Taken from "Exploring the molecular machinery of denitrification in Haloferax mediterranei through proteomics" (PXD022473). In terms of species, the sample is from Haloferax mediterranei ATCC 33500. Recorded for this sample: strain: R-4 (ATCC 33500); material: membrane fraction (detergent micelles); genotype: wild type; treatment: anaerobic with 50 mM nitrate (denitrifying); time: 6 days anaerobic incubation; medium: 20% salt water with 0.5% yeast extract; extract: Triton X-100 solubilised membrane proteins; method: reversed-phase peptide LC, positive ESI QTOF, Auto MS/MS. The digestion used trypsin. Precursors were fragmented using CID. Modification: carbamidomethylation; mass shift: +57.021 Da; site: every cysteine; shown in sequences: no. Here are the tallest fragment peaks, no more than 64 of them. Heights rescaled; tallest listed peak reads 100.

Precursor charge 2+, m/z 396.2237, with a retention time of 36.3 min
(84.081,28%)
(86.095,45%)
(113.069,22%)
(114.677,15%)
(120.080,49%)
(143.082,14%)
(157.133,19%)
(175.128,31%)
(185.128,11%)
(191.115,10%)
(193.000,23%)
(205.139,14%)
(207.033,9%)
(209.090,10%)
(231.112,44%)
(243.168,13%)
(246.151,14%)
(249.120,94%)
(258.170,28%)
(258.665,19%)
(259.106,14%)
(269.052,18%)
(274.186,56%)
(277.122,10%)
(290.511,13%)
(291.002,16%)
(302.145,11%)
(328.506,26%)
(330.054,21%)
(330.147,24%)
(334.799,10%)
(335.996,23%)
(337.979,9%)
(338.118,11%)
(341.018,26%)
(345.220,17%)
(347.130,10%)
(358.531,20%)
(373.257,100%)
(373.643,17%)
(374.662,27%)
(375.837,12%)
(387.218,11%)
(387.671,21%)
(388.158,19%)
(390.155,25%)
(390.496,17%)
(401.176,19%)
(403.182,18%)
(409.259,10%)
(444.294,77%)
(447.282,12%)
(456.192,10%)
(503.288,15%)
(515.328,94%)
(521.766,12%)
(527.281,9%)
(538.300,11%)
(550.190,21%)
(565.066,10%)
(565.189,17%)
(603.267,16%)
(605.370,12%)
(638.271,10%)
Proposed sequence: EFAAVVR, very likely, 95%
Mods: none; Calculated monoisotopic mass: 790.4337 Da; Backbone bonds with an ion: 4 of 6; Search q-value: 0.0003
Explained peaks: {"120.080": "Imm-F", "249.120": "a2", "258.170": "y5++", "259.106": "b2-H2O", "274.186": "y2", "277.122": "b2", "330.147": "b3-H2O", "373.257": "y3", "387.218": "precursor-H2O++", "401.176": "b4-H2O", "444.294": "y4", "515.328": "y5"}